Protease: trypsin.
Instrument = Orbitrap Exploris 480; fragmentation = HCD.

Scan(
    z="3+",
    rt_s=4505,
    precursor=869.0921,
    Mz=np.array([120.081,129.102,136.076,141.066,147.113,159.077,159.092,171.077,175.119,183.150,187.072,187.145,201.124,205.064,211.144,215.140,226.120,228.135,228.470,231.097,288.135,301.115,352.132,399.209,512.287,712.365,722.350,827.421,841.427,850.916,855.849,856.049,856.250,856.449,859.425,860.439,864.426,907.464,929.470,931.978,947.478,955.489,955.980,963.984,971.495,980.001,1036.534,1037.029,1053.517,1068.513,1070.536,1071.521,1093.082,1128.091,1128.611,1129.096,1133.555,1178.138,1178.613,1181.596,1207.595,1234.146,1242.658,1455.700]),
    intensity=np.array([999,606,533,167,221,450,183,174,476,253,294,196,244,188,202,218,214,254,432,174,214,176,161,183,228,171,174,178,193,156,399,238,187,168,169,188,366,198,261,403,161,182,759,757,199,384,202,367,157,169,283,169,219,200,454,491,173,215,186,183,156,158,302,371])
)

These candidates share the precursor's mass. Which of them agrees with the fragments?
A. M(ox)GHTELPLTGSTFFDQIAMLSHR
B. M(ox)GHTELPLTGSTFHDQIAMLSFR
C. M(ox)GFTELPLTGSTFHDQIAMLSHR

The answer is C.

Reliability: very high, 99%
Labelled peaks: 120.081 (imm. F); 955.980 (y17^2); 175.119 (y1); 1455.700 (y12); 1070.536 (y9); 512.287 (y4); 288.135 (b3-64); 907.464 (y16^2); 205.064 (b2); 399.209 (y3); 1068.513 (y19-17^2); 141.066 (b2-64); 947.478 (y17-17^2); 352.132 (b3); 1053.517 (y9-17); 850.916 (y15^2); 1207.595 (y10)